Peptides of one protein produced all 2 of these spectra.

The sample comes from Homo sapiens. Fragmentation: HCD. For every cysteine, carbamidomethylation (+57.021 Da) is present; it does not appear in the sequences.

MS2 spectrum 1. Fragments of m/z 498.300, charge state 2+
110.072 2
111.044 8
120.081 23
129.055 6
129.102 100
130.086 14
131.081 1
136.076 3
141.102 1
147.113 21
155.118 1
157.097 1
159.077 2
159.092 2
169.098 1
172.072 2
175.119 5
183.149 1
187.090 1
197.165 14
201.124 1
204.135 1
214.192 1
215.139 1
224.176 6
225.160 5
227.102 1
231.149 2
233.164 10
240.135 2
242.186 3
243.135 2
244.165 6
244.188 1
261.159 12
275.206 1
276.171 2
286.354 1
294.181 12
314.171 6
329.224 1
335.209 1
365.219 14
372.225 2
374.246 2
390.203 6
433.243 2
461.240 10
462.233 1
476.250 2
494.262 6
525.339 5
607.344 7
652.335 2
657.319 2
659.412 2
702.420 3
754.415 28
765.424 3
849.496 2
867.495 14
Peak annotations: 120.081 = F immonium, 129.102 = y1-H2O, 130.086 = y1-NH3, 147.113 = y1, 214.192 = a2, 215.139 = int(LE-CO), 224.176 = b2-H2O, 225.160 = b2-NH3, 233.164 = int(LF-CO), 242.186 = b2, 243.135 = int(LE), 261.159 = int(LF), 276.171 = y2-H2O, 294.181 = y2, 314.171 = int(LEA), 365.219 = y3, 372.225 = b3-NH3, 374.246 = int(LFL), 390.203 = int(FLE), 461.240 = int(FLEA), 476.250 = y4-H2O, 494.262 = y4, 607.344 = y5, 702.420 = b6, 754.415 = y6, 849.496 = b7, 867.495 = y7
ID: KLFLEAFK
Reliability: very strong, 99%

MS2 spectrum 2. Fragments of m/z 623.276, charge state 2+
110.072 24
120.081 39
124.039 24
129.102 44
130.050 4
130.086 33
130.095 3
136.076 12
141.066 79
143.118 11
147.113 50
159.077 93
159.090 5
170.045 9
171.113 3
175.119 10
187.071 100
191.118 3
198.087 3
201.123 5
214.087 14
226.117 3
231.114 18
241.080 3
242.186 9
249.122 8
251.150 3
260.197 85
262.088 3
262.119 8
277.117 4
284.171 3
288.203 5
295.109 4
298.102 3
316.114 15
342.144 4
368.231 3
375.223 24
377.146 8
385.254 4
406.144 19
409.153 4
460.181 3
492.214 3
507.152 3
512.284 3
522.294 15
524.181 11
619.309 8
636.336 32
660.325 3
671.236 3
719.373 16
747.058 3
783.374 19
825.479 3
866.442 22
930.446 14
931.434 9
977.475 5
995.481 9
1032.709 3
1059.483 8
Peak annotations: 120.081 = F immonium, 129.102 = y1-H2O, 130.086 = y1-NH3, 147.113 = y1, 159.077 = a2, 187.071 = b2, 242.186 = y2-H2O, 249.122 = int(EF-CO), 260.197 = y2, 262.088 = int(M[+15.9949]N), 262.119 = int(NF), 277.117 = int(EF), 295.109 = int(FM[+15.9949]), 298.102 = b3-H2O, 316.114 = b3, 375.223 = y3, 377.146 = int(NFD), 409.153 = int(FM[+15.9949]N), 522.294 = y4, 524.181 = int(M[+15.9949]NFD), 619.309 = y5-NH3, 636.336 = y5, 719.373 = y6-CH4SO, 783.374 = y6, 866.442 = y7-CH4SO, 930.446 = y7, 995.481 = y8-CH4SO, 1059.483 = y8
ID: GEEFM[+15.9949]NFDLK
Reliability: very strong, 99%

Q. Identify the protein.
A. IgG receptor FcRn large subunit p51 (FCGRT, P55899).

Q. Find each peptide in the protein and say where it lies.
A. KLFLEAFK (96-103), GEEFMNFDLK (137-146).

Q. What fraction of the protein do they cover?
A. Residue count: 18 covered of 365 total (5%).